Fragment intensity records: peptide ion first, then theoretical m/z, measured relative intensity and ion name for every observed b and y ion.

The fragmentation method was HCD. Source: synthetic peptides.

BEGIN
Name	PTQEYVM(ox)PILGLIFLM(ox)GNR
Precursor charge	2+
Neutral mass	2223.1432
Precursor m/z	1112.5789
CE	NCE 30
Product m/z	Int.	assignment
175.119	532	y1
199.108	939	b2
289.162	220	y2
327.166	4333	b3
346.183	1527	y3
456.209	8823	b4
493.219	1299	y4
606.303	1146	y5
619.272	7358	b5
680.394	107	y12++
718.341	4875	b6
753.371	2688	y6
753.912	252	y13++
803.446	253	y14++
865.376	3032	b7
962.429	265	b8
979.539	679	y8
1013.529	100	y17++
1036.561	4463	y9
1075.513	715	b9
1149.645	2527	y10
1188.597	486	b10
1245.618	105	b11
1262.729	498	y11
1359.782	10000	y12
1471.786	184	b13
1506.817	2067	y13
1605.885	808	y14
1768.949	262	y15
END

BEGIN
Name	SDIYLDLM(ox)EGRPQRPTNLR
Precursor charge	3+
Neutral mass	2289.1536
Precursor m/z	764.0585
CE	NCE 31
Product m/z	Int.	assignment
175.119	3958	y1
203.066	2327	b2
316.150	10000	b3
479.214	2886	b4
491.283	3509	y8++
569.334	635	y9++
592.298	1930	b5
597.844	6559	y10++
600.346	2460	y5
662.366	928	y11++
707.325	1899	b6
735.883	652	y12++
792.425	2507	y13++
845.914	1031	b14++
849.939	2490	y14++
906.481	2617	y15++
988.013	3455	y16++
1044.555	1967	y17++
END

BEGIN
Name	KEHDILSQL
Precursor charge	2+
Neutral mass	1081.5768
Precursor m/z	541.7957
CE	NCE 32
Product m/z	Int.	assignment
132.102	3237	y1
255.619	402	b4++
258.145	792	b2
260.160	2106	y2
312.161	3501	b5++
347.193	1390	y3
368.703	4673	b6++
395.204	1647	b3
412.219	3875	b7++
413.227	101	y7++
460.277	341	y4
476.248	2372	b8++
510.231	4609	b4
623.315	10000	b5
736.399	9253	b6
823.431	5259	b7
825.446	271	y7
951.489	2883	b8
END

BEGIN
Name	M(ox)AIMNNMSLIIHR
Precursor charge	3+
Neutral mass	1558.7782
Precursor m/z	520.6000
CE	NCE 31
Product m/z	Int.	assignment
175.119	4456	y1
219.080	2461	b2
269.677	1051	y4++
312.178	3086	y2
332.164	3286	b3
425.262	6606	y3
463.204	660	b4
492.276	1323	y8++
538.346	6606	y4
549.298	1265	y9++
614.818	2352	y10++
651.430	4807	y5
671.360	897	y11++
691.290	3208	b6
706.879	532	y12++
738.462	10000	y6
869.503	898	y7
983.545	1296	y8
1097.588	703	y9
END

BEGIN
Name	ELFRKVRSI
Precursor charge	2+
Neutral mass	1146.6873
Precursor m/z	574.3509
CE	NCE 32
Product m/z	Int.	assignment
243.134	2590	b2
375.235	2583	y3
453.288	4592	y7++
465.288	8501	b7++
474.303	7661	y4
508.804	7363	b8++
509.830	10000	y8++
602.398	8242	y5
END

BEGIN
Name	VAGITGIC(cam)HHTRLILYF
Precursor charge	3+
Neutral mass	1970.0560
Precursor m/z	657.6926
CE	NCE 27
Product m/z	Int.	assignment
166.086	1708	y1
171.113	4214	b2
228.134	2651	b3
329.150	577	y2
341.218	339	b4
652.338	1993	b12++
680.353	1934	y10++
736.895	3357	y11++
765.406	3137	y12++
815.930	8013	y13++
821.964	1487	b15++
872.472	632	y14++
900.983	10000	y15++
903.496	1556	b16++
936.501	5762	y16++
END

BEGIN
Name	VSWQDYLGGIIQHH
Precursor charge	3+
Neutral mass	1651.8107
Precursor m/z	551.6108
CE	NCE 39
Product m/z	Int.	assignment
156.077	10000	y1
187.108	2264	b2
267.643	1120	y4++
293.136	7363	y2
324.185	439	y5++
352.696	522	y6++
373.187	276	b3
381.206	984	y7++
421.194	3025	y3
437.748	448	y8++
501.246	404	b4
519.280	110	y9++
534.278	5020	y4
576.793	53	y10++
616.273	1235	b5
647.362	595	y5
704.384	1392	y6
761.405	5566	y7
779.336	319	b6
874.489	1371	y8
1037.553	637	y9
1152.580	813	y10
1280.638	157	y11
END

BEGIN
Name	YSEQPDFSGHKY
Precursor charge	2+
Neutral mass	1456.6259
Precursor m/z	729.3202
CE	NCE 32
Product m/z	Int.	assignment
182.081	64	y1
251.103	1606	b2
310.176	944	y2
380.145	833	b3
447.235	663	y3
475.722	805	y8++
504.257	517	y4
508.204	741	b4
591.289	912	y5
604.273	96	y10++
647.789	343	y11++
738.357	1458	y6
853.384	682	y7
950.437	10000	y8
1078.495	264	y9
1207.538	595	y10
1276.559	78	b11
1294.570	671	y11
END

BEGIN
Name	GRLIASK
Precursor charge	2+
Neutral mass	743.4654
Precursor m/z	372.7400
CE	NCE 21
Product m/z	Int.	assignment
147.113	9399	y1
234.145	3604	y2
305.182	1378	y3
344.229	2695	y6++
440.298	2209	b4
511.335	7495	b5
598.367	10000	b6
END

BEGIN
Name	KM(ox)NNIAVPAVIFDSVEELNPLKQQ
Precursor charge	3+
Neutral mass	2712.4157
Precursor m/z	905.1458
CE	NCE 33
Product m/z	Int.	assignment
147.076	10000	y1
275.135	1439	y2
394.210	613	b7++
403.230	2277	y3
478.255	1744	b9++
527.789	2291	b10++
584.331	924	b11++
613.367	4045	y5
617.308	1158	b5
688.345	1296	b6
727.410	1720	y6
787.413	6973	b7
955.503	2686	b9
969.536	1208	y8
1054.571	3535	b10
1098.579	1226	y9
1167.655	870	b11
END